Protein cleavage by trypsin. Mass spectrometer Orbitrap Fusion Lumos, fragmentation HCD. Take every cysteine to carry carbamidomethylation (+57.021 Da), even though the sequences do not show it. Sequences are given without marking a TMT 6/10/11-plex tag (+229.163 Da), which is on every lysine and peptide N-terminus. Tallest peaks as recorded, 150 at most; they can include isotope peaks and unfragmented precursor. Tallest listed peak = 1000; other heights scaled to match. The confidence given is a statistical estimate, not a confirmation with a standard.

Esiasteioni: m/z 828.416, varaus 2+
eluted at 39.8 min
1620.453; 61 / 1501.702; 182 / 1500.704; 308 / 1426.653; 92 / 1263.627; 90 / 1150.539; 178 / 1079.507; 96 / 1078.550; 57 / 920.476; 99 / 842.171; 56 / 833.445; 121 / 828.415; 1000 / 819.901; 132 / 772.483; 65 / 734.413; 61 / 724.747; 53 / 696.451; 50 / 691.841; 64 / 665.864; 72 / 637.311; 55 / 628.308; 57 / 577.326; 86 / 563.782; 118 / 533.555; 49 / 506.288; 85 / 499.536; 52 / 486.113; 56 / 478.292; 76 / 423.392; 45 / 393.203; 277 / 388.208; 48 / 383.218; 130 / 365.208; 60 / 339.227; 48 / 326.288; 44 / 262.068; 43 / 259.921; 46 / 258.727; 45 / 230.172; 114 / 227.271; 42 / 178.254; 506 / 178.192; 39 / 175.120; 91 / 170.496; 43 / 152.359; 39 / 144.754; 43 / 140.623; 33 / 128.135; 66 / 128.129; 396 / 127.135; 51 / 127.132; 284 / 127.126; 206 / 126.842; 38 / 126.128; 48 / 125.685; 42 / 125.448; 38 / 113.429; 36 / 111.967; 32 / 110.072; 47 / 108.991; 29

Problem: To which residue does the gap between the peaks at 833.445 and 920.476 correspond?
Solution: A residue mass of 87.032, that of serine (S), matches the observed gap of 87.031.

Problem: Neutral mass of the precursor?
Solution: The value is 1654.817 Da, the product of (m/z − 1.00728) and 2.

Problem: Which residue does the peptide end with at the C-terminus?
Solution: That is arginine (R).

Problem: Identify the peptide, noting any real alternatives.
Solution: M(+31.99)IAGGAASHSEHAR, good

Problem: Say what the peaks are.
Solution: 110.07 (imm. H), 126.13 (tag reporter), 127.13 (tag reporter), 127.13 (tag reporter), 127.14 (tag reporter), 128.13 (tag reporter), 128.14 (tag reporter), 175.12 (y1+), 230.17 (intact tag), 365.21 (a1+), 383.22 (y3+), 393.20 (b1+), 478.29 (a2+), 506.29 (b2+), 563.78 (b10-H2O++), 577.33 (b3+), 628.31 (b11-H2O++), 637.31 (b11++), 819.90 (prec-NH3++), 828.42 (prec++), 833.45 (b7+), 920.48 (b8+), 1079.51 (y11+), 1150.54 (y12+), 1263.63 (y13+)

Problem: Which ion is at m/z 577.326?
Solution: The peak at m/z 577.326 is the ion b3+, which here means the first 3 residues (MIA), charge 1+.

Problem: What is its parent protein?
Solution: Carbon monoxide dehydrogenase (Dhaf_2798, B8FXA3), residues 105 to 118.

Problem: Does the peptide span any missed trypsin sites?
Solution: None were missed.

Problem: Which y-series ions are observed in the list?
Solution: y1, y3, y11, y12 and y13.